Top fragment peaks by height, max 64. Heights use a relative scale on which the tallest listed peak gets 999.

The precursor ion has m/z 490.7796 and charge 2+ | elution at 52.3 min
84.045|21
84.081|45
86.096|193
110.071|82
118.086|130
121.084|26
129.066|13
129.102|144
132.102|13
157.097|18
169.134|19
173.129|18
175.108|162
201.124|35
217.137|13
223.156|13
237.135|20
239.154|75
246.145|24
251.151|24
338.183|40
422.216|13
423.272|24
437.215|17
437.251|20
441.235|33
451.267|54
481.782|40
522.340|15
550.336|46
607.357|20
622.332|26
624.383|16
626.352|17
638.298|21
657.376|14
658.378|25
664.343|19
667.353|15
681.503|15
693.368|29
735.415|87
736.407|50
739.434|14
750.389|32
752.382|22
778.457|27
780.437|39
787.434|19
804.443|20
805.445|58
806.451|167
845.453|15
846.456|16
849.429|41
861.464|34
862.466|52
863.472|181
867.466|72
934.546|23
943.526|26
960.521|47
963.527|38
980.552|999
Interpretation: ISIHVGQAGV (confident)
PTMs: none | Formula: C43H73N13O13 | Monoisotopic mass: 979.5451 Da | Precursor error: -0.4 ppm | Intensity explained: 68% | Backbone bonds with an ion: 9 of 9 | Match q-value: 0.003 | Measured neutral mass: 979.545 Da
Assigned peaks: 84.045 = Imm-Q-NH3; 86.096 = Imm-L/I; 110.071 = Imm-H; 118.086 = y1; 157.097 = y2-H2O; 173.129 = a2; 175.108 = y2; 201.124 = b2; 246.145 = y3; 338.183 = int SIH; 422.216 = int HVGQ; 423.272 = a4; 437.251 = int SIHV; 451.267 = b4; 522.340 = a5; 550.336 = b5; 607.357 = b6; 667.353 = y7; 735.415 = b7; 778.457 = a8; 780.437 = y8; 806.451 = b8; 863.472 = b9; 867.466 = y9; 980.552 = precursor

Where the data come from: The origin of the sample is Homo sapiens. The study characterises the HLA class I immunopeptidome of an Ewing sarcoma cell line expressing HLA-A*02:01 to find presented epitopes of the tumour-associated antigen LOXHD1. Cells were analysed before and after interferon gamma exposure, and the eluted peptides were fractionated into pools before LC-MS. Sample details: run type: fraction series; strain: SK-N-MC expressing HLA-A*02:01; material: cells; health: Ewing sarcoma; treatment: untreated; extract: HLA class I peptides (bb7.2 immunoprecipitation); fraction: 8. Was there a digestion step? No, the peptides were measured without protease treatment. The data come from Orbitrap Fusion.